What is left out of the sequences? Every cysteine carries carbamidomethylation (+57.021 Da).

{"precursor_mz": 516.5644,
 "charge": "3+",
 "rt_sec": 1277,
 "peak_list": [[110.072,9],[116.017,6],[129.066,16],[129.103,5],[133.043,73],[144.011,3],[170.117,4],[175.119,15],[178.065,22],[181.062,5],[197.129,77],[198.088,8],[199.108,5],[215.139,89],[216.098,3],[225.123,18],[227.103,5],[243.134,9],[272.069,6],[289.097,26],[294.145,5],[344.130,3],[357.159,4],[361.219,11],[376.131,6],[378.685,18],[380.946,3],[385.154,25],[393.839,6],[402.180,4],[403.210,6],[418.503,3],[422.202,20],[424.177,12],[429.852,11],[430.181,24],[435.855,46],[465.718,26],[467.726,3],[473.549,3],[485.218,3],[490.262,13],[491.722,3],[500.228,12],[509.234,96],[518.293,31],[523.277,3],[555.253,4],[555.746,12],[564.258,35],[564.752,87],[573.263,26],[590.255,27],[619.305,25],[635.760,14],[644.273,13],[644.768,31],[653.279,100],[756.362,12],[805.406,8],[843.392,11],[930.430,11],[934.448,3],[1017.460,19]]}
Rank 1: EICQSSSHEESVR
Chance of being right: 99%
Other contenders: -
Modifications: only the fixed ones | Precursor error: +2.1 ppm | Explained intensity: 72% | Cleavages seen: 11 of 12 | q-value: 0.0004 | Neutral mass: 1546.671 Da | Order taken from the database: S11-V12
Matched peaks: 110.072 is imm(H), 133.043 is imm(C(cam)), 175.119 is y1, 198.088 is QS-H2O internal, 215.139 is a2, 216.098 is QS internal, 225.123 is b2-H2O, 243.134 is b2, 289.097 is CQ internal, 361.219 is y3, 376.131 is CQS internal, 378.685 is y6++, 385.154 is b3-H2O, 402.180 is ICQ internal, 422.202 is y7++, 435.855 is y11+++, 465.718 is y8++, 473.549 is y12+++, 490.262 is y4, 500.228 is y9-H2O++, 509.234 is y9++, 564.258 is y10-H2O++, 564.752 is y10-NH3++, 573.263 is y10++, 619.305 is y5, 644.273 is y11-H2O++, 644.768 is y11-NH3++, 653.279 is y11++, 756.362 is y6, 843.392 is y7, 930.430 is y8, 1017.460 is y9

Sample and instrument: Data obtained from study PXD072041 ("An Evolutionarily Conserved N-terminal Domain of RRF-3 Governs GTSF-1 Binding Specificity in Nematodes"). Species in the dataset: Caenorhabditis briggsae and Pristionchus pacificus. Sample conditions: material: whole animals (gravid adults); genotype: wild type; treatment: IgG control (rabbit IgG); time: adult; extract: immunoprecipitation. The digesting enzyme was trypsin. MS instrument: Q Exactive Plus | fragmentation: HCD.